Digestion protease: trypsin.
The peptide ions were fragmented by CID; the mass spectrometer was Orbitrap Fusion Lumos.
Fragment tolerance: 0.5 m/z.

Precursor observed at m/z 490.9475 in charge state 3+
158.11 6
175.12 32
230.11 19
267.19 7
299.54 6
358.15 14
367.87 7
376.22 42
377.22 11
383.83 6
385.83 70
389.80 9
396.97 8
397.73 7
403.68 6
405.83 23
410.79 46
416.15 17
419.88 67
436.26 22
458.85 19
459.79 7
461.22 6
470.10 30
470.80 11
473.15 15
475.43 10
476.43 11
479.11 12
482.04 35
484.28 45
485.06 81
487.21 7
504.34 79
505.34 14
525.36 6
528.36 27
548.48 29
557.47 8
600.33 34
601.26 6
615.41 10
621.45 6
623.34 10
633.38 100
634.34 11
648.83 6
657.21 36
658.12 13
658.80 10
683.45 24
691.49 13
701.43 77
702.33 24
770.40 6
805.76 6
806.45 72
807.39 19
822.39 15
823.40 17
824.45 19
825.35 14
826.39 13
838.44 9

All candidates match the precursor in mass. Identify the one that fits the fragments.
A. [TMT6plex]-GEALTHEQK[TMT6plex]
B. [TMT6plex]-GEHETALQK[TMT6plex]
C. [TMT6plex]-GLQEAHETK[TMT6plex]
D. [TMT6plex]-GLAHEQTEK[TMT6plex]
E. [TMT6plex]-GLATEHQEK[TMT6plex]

A. b and y ions with a match: 15 for A, 7 for B, 4 for C, 4 for D and 9 for E.

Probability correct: 0.99
Peak labels: {"y3": 633.38, "prec-H2O³⁺": 485.06, "y2": 504.34, "b5": 701.43, "y4²⁺": 385.83, "b6²⁺": 419.88, "b6-H2O²⁺": 410.79, "b7²⁺": 484.28, "y1": 376.22, "b4": 600.33, "b8²⁺": 548.48, "y7²⁺": 528.36, "b5 M+1": 702.33, "y5²⁺": 436.26, "b2": 416.15, "y2 M+1": 505.34, "y3 M+1": 634.34, "y1 M+1": 377.22, "y3-H2O": 615.41, "b7-H2O²⁺": 475.43, "b6": 838.44, "y4": 770.40, "b4 M+1": 601.26}